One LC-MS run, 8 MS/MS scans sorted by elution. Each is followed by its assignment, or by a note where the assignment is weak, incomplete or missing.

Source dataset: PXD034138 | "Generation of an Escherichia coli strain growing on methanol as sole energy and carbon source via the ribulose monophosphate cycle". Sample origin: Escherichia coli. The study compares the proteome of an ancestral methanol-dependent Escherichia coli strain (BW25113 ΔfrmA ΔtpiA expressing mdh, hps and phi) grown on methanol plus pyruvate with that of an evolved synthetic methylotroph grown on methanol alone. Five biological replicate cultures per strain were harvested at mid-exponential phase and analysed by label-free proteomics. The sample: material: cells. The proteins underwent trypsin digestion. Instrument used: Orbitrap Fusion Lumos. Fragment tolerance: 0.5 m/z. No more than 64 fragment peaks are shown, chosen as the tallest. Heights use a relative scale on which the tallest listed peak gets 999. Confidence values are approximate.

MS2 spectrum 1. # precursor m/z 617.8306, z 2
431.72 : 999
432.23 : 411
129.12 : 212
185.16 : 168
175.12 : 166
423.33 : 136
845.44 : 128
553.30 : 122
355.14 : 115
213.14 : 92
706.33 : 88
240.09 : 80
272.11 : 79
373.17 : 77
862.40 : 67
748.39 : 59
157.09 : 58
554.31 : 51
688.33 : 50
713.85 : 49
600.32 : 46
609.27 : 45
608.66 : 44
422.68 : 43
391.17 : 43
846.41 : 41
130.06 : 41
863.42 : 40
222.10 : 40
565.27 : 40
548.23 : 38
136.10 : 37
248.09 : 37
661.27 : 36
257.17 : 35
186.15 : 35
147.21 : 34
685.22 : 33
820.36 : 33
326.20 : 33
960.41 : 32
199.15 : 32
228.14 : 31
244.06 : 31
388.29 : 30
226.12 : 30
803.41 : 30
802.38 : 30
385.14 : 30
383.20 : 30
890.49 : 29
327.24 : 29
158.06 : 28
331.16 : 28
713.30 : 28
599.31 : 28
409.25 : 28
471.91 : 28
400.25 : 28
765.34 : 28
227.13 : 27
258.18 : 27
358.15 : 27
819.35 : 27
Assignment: EKDPSLSFRR, probability 0.99
Precursor error: +0.1 ppm
Explained intensity: 43%
Bonds covered: 5 of 9
Species: Escherichia coli
Assigned peaks:
431.72 : 999 y7++
432.23 : 411 ?
129.12 : 212 ?
185.16 : 168 ?
175.12 : 166 y1+
423.33 : 136 ?
845.44 : 128 y7-NH3+
553.30 : 122 y9++
355.14 : 115 b3-H2O+
213.14 : 92 ?
706.33 : 88 ?
240.09 : 80 b2-H2O+
272.11 : 79 ?
373.17 : 77 b3+
862.40 : 67 y7+
748.39 : 59 y6-NH3+
157.09 : 58 y1-H2O+
554.31 : 51 ?
688.33 : 50 ?
713.85 : 49 ?
600.32 : 46 ?
609.27 : 45 ?
608.66 : 44 ?
422.68 : 43 ?
391.17 : 43 ?
846.41 : 41 y7-NH3+ M+1
130.06 : 41 ?
863.42 : 40 y7+ M+1
222.10 : 40 ?
565.27 : 40 y4+
548.23 : 38 ?
136.10 : 37 ?
248.09 : 37 ?
661.27 : 36 ?
257.17 : 35 ?
186.15 : 35 ?
147.21 : 34 ?
685.22 : 33 ?
820.36 : 33 ?
326.20 : 33 ?
960.41 : 32 ?
199.15 : 32 ?
228.14 : 31 ?
244.06 : 31 ?
388.29 : 30 ?
226.12 : 30 ?
803.41 : 30 ?
802.38 : 30 ?
385.14 : 30 ?
383.20 : 30 ?
890.49 : 29 ?
327.24 : 29 ?
158.06 : 28 ?
331.16 : 28 y2+
713.30 : 28 ?
599.31 : 28 ?
409.25 : 28 ?
471.91 : 28 ?
400.25 : 28 ?
765.34 : 28 ?
227.13 : 27 ?
258.18 : 27 ?
358.15 : 27 ?
819.35 : 27 ?

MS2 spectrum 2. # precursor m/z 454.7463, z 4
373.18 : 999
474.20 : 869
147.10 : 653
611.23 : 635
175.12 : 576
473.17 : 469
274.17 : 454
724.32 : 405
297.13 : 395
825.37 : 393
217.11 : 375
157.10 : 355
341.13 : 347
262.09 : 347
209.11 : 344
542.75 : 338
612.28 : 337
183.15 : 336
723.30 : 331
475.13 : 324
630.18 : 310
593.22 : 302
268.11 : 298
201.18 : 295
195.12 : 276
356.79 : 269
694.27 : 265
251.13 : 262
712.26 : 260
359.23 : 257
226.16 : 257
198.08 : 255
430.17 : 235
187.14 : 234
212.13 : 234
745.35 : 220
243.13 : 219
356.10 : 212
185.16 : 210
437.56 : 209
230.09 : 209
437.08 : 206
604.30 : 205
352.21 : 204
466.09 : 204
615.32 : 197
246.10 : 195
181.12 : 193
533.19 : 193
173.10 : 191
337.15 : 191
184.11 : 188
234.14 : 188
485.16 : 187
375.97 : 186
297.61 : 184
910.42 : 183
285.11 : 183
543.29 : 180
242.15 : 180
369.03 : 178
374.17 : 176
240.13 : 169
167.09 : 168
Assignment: MNKETQPIDRETLLK, probability 0.99
Precursor error: +0.0 ppm
Explained intensity: 24%
Bonds covered: 7 of 14
Species: Escherichia coli
Assigned peaks:
373.18 : 999 y3+
474.20 : 869 y4+
147.10 : 653 y1+
611.23 : 635 ?
175.12 : 576 ?
473.17 : 469 ?
274.17 : 454 ?
724.32 : 405 ?
297.13 : 395 ?
825.37 : 393 ?
217.11 : 375 ?
157.10 : 355 ?
341.13 : 347 ?
262.09 : 347 ?
209.11 : 344 ?
542.75 : 338 y9++
612.28 : 337 ?
183.15 : 336 ?
723.30 : 331 ?
475.13 : 324 y4+ M+1
630.18 : 310 ?
593.22 : 302 ?
268.11 : 298 ?
201.18 : 295 ?
195.12 : 276 ?
356.79 : 269 ?
694.27 : 265 ?
251.13 : 262 ?
712.26 : 260 ?
359.23 : 257 ?
226.16 : 257 ?
198.08 : 255 ?
430.17 : 235 ?
187.14 : 234 ?
212.13 : 234 ?
745.35 : 220 ?
243.13 : 219 y2-NH3+ or b4-H2O++
356.10 : 212 b3-H2O+ or y3-NH3+
185.16 : 210 ?
437.56 : 209 y7++
230.09 : 209 ?
437.08 : 206 ?
604.30 : 205 b5+
352.21 : 204 ?
466.09 : 204 ?
615.32 : 197 ?
246.10 : 195 b2+
181.12 : 193 ?
533.19 : 193 ?
173.10 : 191 ?
337.15 : 191 ?
184.11 : 188 ?
234.14 : 188 ?
485.16 : 187 b4-H2O+ or y8-H2O++
375.97 : 186 ?
297.61 : 184 ?
910.42 : 183 ?
285.11 : 183 ?
543.29 : 180 ?
242.15 : 180 y2-H2O+
369.03 : 178 ?
374.17 : 176 ?
240.13 : 169 ?
167.09 : 168 ?

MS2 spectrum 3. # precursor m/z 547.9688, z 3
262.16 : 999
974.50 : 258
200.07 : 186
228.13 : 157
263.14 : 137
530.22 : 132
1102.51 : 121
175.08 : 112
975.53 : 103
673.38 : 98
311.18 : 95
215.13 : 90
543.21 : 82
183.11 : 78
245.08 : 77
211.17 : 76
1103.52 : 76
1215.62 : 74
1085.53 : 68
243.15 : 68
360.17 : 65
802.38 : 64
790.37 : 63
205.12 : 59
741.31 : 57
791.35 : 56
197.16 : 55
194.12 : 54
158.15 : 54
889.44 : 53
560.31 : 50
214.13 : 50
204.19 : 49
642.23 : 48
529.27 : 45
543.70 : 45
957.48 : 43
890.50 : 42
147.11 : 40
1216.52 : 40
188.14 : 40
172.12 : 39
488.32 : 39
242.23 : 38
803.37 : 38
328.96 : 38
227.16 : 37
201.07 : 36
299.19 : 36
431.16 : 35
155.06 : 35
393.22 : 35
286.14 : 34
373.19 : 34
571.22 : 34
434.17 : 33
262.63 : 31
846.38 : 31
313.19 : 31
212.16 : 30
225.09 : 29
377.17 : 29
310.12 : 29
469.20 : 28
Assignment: VQAQIQGDEIRVTGK, probability 0.99
Precursor error: -0.0 ppm
Explained intensity: 30%
Bonds covered: 10 of 14
Species: Escherichia coli
Assigned peaks:
262.16 : 999 ?
974.50 : 258 y9+
200.07 : 186 a2+
228.13 : 157 b2+
263.14 : 137 ?
530.22 : 132 ?
1102.51 : 121 y10+
175.08 : 112 ?
975.53 : 103 y9+ M+1
673.38 : 98 y6+
311.18 : 95 ?
215.13 : 90 ?
543.21 : 82 ?
183.11 : 78 ?
245.08 : 77 ?
211.17 : 76 ?
1103.52 : 76 y10+ M+1
1215.62 : 74 y11+
1085.53 : 68 y10-NH3+
243.15 : 68 ?
360.17 : 65 ?
802.38 : 64 y7+
790.37 : 63 ?
205.12 : 59 ?
741.31 : 57 ?
791.35 : 56 ?
197.16 : 55 ?
194.12 : 54 ?
158.15 : 54 ?
889.44 : 53 ?
560.31 : 50 y5+
214.13 : 50 ?
204.19 : 49 y2+
642.23 : 48 ?
529.27 : 45 ?
543.70 : 45 ?
957.48 : 43 y9-NH3+
890.50 : 42 ?
147.11 : 40 y1+
1216.52 : 40 y11+ M+1
188.14 : 40 ?
172.12 : 39 ?
488.32 : 39 ?
242.23 : 38 ?
803.37 : 38 y7+ M+1
328.96 : 38 ?
227.16 : 37 ?
201.07 : 36 ?
299.19 : 36 b3+
431.16 : 35 ?
155.06 : 35 ?
393.22 : 35 ?
286.14 : 34 ?
373.19 : 34 ?
571.22 : 34 ?
434.17 : 33 ?
262.63 : 31 ?
846.38 : 31 ?
313.19 : 31 ?
212.16 : 30 ?
225.09 : 29 ?
377.17 : 29 ?
310.12 : 29 ?
469.20 : 28 ?

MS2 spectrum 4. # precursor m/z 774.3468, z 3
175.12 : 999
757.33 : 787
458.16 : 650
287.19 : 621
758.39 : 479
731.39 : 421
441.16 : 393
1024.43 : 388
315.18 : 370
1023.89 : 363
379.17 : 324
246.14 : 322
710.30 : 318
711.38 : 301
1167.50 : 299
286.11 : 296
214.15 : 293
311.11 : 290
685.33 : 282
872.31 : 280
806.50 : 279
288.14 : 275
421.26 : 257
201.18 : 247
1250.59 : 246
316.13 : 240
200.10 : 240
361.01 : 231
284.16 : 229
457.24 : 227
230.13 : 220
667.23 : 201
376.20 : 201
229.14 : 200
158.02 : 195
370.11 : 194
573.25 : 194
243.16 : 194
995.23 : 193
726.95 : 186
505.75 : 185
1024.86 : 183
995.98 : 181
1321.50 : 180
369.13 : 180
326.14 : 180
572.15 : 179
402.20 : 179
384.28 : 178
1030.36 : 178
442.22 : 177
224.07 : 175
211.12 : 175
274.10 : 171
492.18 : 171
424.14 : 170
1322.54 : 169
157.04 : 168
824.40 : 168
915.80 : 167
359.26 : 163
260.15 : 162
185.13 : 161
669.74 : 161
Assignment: LPGC(cam)SMC(cam)LAM(ox)NNDRLNPGER, probability 0.80; alternatively LPGC(cam)SM(ox)C(cam)LAMNNDRLNPGER, probability 0.05
The peaks do not settle the modification site.
Species: Escherichia coli
Assigned peaks (best match):
175.12 : 999 y1+
757.33 : 787 ?
458.16 : 650 y4+
287.19 : 621 ?
758.39 : 479 ?
731.39 : 421 ?
441.16 : 393 y4-NH3+
1024.43 : 388 ?
315.18 : 370 ?
1023.89 : 363 ?
379.17 : 324 ?
246.14 : 322 ?
710.30 : 318 ?
711.38 : 301 ?
1167.50 : 299 ?
286.11 : 296 y2-H2O+
214.15 : 293 ?
311.11 : 290 ?
685.33 : 282 y6+
872.31 : 280 ?
806.50 : 279 ?
288.14 : 275 ?
421.26 : 257 y7++
201.18 : 247 ?
1250.59 : 246 ?
316.13 : 240 ?
200.10 : 240 ?
361.01 : 231 y3+
284.16 : 229 ?
457.24 : 227 ?
230.13 : 220 ?
667.23 : 201 ?
376.20 : 201 ?
229.14 : 200 ?
158.02 : 195 y1-NH3+
370.11 : 194 ?
573.25 : 194 ?
243.16 : 194 ?
995.23 : 193 ?
726.95 : 186 ?
505.75 : 185 ?
1024.86 : 183 ?
995.98 : 181 ?
1321.50 : 180 ?
369.13 : 180 ?
326.14 : 180 ?
572.15 : 179 y5+
402.20 : 179 ?
384.28 : 178 ?
1030.36 : 178 ?
442.22 : 177 ?
224.07 : 175 ?
211.12 : 175 b2+
274.10 : 171 ?
492.18 : 171 ?
424.14 : 170 ?
1322.54 : 169 ?
157.04 : 168 y1-H2O+
824.40 : 168 y7-NH3+
915.80 : 167 ?
359.26 : 163 ?
260.15 : 162 ?
185.13 : 161 ?
669.74 : 161 ?

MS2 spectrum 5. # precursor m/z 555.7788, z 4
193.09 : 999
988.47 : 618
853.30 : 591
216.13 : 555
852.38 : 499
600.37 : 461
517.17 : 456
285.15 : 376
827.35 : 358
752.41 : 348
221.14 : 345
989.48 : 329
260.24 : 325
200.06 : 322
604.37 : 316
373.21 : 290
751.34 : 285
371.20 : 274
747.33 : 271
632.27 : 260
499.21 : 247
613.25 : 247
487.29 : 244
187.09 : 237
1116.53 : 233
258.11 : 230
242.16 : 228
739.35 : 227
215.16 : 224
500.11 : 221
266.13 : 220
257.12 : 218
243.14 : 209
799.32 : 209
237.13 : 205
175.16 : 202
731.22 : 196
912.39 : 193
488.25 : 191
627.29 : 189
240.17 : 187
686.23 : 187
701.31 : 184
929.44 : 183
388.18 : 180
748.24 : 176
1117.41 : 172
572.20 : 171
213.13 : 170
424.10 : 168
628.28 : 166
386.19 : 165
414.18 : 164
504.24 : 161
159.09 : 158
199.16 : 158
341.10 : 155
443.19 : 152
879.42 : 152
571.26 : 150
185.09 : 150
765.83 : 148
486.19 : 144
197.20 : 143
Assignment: AAGYTNIEFHKGALDDEQLK, probability 0.99
Precursor error: +0.1 ppm
Explained intensity: 32%
Bonds covered: 13 of 19
Species: Escherichia coli
Assigned peaks:
193.09 : 999 ?
988.47 : 618 y9+
853.30 : 591 ?
216.13 : 555 ?
852.38 : 499 b16++
600.37 : 461 ?
517.17 : 456 y4+
285.15 : 376 ?
827.35 : 358 ?
752.41 : 348 ?
221.14 : 345 ?
989.48 : 329 y9+ M+1
260.24 : 325 y2+
200.06 : 322 b3+
604.37 : 316 ?
373.21 : 290 ?
751.34 : 285 ?
371.20 : 274 y3-NH3+
747.33 : 271 y6+
632.27 : 260 y5+
499.21 : 247 y4-H2O+
613.25 : 247 ?
487.29 : 244 ?
187.09 : 237 ?
1116.53 : 233 y10+
258.11 : 230 ?
242.16 : 228 y2-H2O+
739.35 : 227 ?
215.16 : 224 ?
500.11 : 221 ?
266.13 : 220 ?
257.12 : 218 ?
243.14 : 209 ?
799.32 : 209 ?
237.13 : 205 ?
175.16 : 202 ?
731.22 : 196 ?
912.39 : 193 ?
488.25 : 191 ?
627.29 : 189 y11++
240.17 : 187 ?
686.23 : 187 ?
701.31 : 184 y12++
929.44 : 183 y16++
388.18 : 180 y3+
748.24 : 176 ?
1117.41 : 172 y10+ M+1
572.20 : 171 ?
213.13 : 170 ?
424.10 : 168 ?
628.28 : 166 ?
386.19 : 165 ?
414.18 : 164 ?
504.24 : 161 ?
159.09 : 158 ?
199.16 : 158 ?
341.10 : 155 ?
443.19 : 152 ?
879.42 : 152 y15++
571.26 : 150 ?
185.09 : 150 ?
765.83 : 148 y13++
486.19 : 144 ?
197.20 : 143 ?

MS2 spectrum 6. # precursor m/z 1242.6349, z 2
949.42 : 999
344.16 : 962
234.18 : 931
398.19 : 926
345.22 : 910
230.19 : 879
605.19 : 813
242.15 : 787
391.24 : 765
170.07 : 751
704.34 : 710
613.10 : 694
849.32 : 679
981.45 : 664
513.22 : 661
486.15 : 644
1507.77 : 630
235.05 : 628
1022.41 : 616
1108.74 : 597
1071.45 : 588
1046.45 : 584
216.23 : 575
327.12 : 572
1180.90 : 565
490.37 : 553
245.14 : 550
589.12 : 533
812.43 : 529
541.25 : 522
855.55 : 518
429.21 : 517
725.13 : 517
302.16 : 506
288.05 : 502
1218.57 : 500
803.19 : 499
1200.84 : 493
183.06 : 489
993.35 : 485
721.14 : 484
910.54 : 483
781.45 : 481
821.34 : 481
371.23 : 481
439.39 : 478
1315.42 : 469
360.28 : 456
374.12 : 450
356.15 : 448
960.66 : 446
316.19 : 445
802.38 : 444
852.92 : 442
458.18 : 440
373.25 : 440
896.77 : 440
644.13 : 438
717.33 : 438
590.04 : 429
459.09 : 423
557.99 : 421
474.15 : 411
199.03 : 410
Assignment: KYVVDDEKLQNFSVDTQLQSK, probability 0.90
Precursor error: +0.3 ppm
Explained intensity: 15%
Bonds covered: 8 of 20
Species: Escherichia coli
Assigned peaks:
949.42 : 999 ?
344.16 : 962 ?
234.18 : 931 y2+
398.19 : 926 ?
345.22 : 910 ?
230.19 : 879 ?
605.19 : 813 b5+
242.15 : 787 ?
391.24 : 765 b3+
170.07 : 751 ?
704.34 : 710 y6+
613.10 : 694 ?
849.32 : 679 b7+
981.45 : 664 ?
513.22 : 661 ?
486.15 : 644 ?
1507.77 : 630 y13+
235.05 : 628 ?
1022.41 : 616 ?
1108.74 : 597 ?
1071.45 : 588 ?
1046.45 : 584 ?
216.23 : 575 ?
327.12 : 572 ?
1180.90 : 565 ?
490.37 : 553 b4+
245.14 : 550 ?
589.12 : 533 ?
812.43 : 529 ?
541.25 : 522 ?
855.55 : 518 ?
429.21 : 517 ?
725.13 : 517 ?
302.16 : 506 ?
288.05 : 502 ?
1218.57 : 500 b10+
803.19 : 499 ?
1200.84 : 493 ?
183.06 : 489 ?
993.35 : 485 ?
721.14 : 484 ?
910.54 : 483 ?
781.45 : 481 ?
821.34 : 481 ?
371.23 : 481 ?
439.39 : 478 ?
1315.42 : 469 ?
360.28 : 456 ?
374.12 : 450 ?
356.15 : 448 ?
960.66 : 446 ?
316.19 : 445 ?
802.38 : 444 ?
852.92 : 442 ?
458.18 : 440 ?
373.25 : 440 ?
896.77 : 440 ?
644.13 : 438 ?
717.33 : 438 ?
590.04 : 429 ?
459.09 : 423 ?
557.99 : 421 ?
474.15 : 411 ?
199.03 : 410 ?

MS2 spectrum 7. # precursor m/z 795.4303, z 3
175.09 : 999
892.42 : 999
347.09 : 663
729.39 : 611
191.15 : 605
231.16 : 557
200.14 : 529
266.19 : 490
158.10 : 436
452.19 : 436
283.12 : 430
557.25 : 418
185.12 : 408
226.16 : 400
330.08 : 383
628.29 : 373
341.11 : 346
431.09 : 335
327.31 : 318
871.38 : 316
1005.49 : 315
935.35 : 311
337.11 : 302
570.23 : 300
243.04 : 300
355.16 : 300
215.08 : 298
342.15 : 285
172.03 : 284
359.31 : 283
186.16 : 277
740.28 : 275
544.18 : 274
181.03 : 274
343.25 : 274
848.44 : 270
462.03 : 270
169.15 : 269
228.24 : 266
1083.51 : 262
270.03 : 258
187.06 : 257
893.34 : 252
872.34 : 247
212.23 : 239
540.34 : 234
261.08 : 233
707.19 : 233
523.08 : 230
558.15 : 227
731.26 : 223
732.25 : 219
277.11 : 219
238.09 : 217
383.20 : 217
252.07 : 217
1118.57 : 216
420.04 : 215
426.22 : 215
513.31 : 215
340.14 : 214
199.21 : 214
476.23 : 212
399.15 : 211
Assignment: M(ox)AQVVDKHQVNILYTAPTAIR, probability 0.99
Precursor error: +0.4 ppm
Explained intensity: 30%
Bonds covered: 10 of 20
Species: Escherichia coli
Assigned peaks:
175.09 : 999 y1+
892.42 : 999 y8+
347.09 : 663 b3+
729.39 : 611 y7+
191.15 : 605 a2+
231.16 : 557 ?
200.14 : 529 ?
266.19 : 490 ?
158.10 : 436 ?
452.19 : 436 ?
283.12 : 430 ?
557.25 : 418 y5+
185.12 : 408 ?
226.16 : 400 ?
330.08 : 383 ?
628.29 : 373 y6+
341.11 : 346 y3-H2O+
431.09 : 335 ?
327.31 : 318 ?
871.38 : 316 ?
1005.49 : 315 y9+
935.35 : 311 ?
337.11 : 302 ?
570.23 : 300 ?
243.04 : 300 ?
355.16 : 300 ?
215.08 : 298 ?
342.15 : 285 ?
172.03 : 284 ?
359.31 : 283 y3+
186.16 : 277 ?
740.28 : 275 ?
544.18 : 274 ?
181.03 : 274 ?
343.25 : 274 ?
848.44 : 270 ?
462.03 : 270 ?
169.15 : 269 ?
228.24 : 266 ?
1083.51 : 262 y19++
270.03 : 258 ?
187.06 : 257 ?
893.34 : 252 y8+ M+1
872.34 : 247 ?
212.23 : 239 ?
540.34 : 234 ?
261.08 : 233 ?
707.19 : 233 ?
523.08 : 230 ?
558.15 : 227 ?
731.26 : 223 ?
732.25 : 219 ?
277.11 : 219 ?
238.09 : 217 ?
383.20 : 217 ?
252.07 : 217 ?
1118.57 : 216 y10+
420.04 : 215 ?
426.22 : 215 ?
513.31 : 215 ?
340.14 : 214 ?
199.21 : 214 ?
476.23 : 212 ?
399.15 : 211 ?

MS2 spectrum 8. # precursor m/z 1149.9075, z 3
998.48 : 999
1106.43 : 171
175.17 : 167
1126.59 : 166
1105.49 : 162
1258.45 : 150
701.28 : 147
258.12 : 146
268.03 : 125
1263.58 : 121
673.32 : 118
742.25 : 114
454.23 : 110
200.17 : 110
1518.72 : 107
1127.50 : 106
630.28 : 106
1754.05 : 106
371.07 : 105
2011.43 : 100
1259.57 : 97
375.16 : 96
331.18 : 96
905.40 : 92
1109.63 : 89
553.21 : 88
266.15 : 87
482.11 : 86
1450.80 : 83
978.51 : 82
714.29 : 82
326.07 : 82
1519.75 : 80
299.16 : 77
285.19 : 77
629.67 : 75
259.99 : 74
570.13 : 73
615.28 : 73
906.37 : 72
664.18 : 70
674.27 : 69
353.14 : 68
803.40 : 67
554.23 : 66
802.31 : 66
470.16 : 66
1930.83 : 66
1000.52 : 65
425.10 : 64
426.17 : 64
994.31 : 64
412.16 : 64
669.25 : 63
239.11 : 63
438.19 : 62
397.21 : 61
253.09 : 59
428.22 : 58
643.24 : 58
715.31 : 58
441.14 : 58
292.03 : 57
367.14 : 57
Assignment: QRQVMVYTHDSIGLGEDGPTHQPVEQVASLR, probability 0.90
Precursor error: +0.2 ppm
Explained intensity: 48%
Bonds covered: 13 of 30
Species: Escherichia coli
Assigned peaks:
998.48 : 999 y9+
1106.43 : 171 ?
175.17 : 167 y1+
1126.59 : 166 y10+
1105.49 : 162 ?
1258.45 : 150 b10+
701.28 : 147 ?
258.12 : 146 ?
268.03 : 125 b2-NH3+
1263.58 : 121 y11+
673.32 : 118 y6+
742.25 : 114 b6+
454.23 : 110 ?
200.17 : 110 ?
1518.72 : 107 y14+
1127.50 : 106 y10+ M+1
630.28 : 106 b10++
1754.05 : 106 ?
371.07 : 105 ?
2011.43 : 100 ?
1259.57 : 97 b10+ M+1
375.16 : 96 y3+
331.18 : 96 ?
905.40 : 92 b7+
1109.63 : 89 ?
553.21 : 88 ?
266.15 : 87 ?
482.11 : 86 ?
1450.80 : 83 ?
978.51 : 82 a8+
714.29 : 82 a6+
326.07 : 82 ?
1519.75 : 80 y14+ M+1
299.16 : 77 ?
285.19 : 77 b2+
629.67 : 75 ?
259.99 : 74 ?
570.13 : 73 ?
615.28 : 73 a5+
906.37 : 72 ?
664.18 : 70 ?
674.27 : 69 ?
353.14 : 68 ?
803.40 : 67 ?
554.23 : 66 ?
802.31 : 66 y7+
470.16 : 66 ?
1930.83 : 66 ?
1000.52 : 65 ?
425.10 : 64 ?
426.17 : 64 ?
994.31 : 64 ?
412.16 : 64 ?
669.25 : 63 ?
239.11 : 63 ?
438.19 : 62 ?
397.21 : 61 ?
253.09 : 59 ?
428.22 : 58 y4-H2O+
643.24 : 58 b5+
715.31 : 58 ?
441.14 : 58 ?
292.03 : 57 ?
367.14 : 57 ?